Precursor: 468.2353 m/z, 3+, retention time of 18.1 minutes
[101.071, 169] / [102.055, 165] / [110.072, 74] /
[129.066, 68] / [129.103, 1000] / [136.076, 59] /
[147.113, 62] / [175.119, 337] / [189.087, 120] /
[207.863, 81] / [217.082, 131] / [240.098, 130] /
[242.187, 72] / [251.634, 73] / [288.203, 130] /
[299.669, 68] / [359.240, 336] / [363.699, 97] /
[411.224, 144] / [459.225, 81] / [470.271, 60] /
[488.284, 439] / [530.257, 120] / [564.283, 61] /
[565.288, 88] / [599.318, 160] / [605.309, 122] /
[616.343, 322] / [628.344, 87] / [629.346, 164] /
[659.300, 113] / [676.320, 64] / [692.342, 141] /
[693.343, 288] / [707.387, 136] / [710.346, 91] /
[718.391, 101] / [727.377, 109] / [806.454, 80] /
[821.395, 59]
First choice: ASAASAEAAGDNVLR
Posterior probability: 0.90
Modified residues: none; Molecular formula: C56H95N19O23; Precursor mass error: -0.5 ppm; Intensity explained: 26%; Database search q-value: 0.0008; From protein: Spermidine/putrescine ABC transporter substrate-binding protein (WJ35_25070, A0A1B4LMA5); Residues whose order the peaks leave open: A1-A6, E7-A8, A9-G10, D11-V13
Peak assignments:
[101.071, 169] [?] / [102.055, 165] [immonium E] / [110.072, 74] [?] /
[129.066, 68] [?] / [129.103, 1000] [?] / [136.076, 59] [?] /
[147.113, 62] [?] / [175.119, 337] [y1] / [189.087, 120] [?] /
[207.863, 81] [?] / [217.082, 131] [?] / [240.098, 130] [?] /
[242.187, 72] [?] / [251.634, 73] [?] / [288.203, 130] [y2] /
[299.669, 68] [y5-H2O²⁺] / [359.240, 336] [?] / [363.699, 97] [y7-H2O²⁺] /
[411.224, 144] [?] / [459.225, 81] [b6] / [470.271, 60] [?] /
[488.284, 439] [?] / [530.257, 120] [?] / [564.283, 61] [?] /
[565.288, 88] [?] / [599.318, 160] [y5-NH3] / [605.309, 122] [?] /
[616.343, 322] [y5] / [628.344, 87] [?] / [629.346, 164] [?] /
[659.300, 113] [b8] / [676.320, 64] [?] / [692.342, 141] [?] /
[693.343, 288] [?] / [707.387, 136] [?] / [710.346, 91] [?] /
[718.391, 101] [?] / [727.377, 109] [y7-NH3] / [806.454, 80] [?] /
[821.395, 59] [?]

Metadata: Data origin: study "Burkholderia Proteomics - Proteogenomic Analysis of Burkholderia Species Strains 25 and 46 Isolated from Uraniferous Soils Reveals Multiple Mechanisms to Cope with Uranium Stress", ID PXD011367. Sample origin: Burkholderia sp. H5.7(2011). Sample details: strain: SRS-46; genome: SAMN08567954; material: cells; treatment: untreated (no uranium); dose: 0 µM uranium; time: 1 day; medium: 4 M medium with 0.04% yeast extract. Protease: trypsin. The experiment used Q Exactive as its mass spectrometer.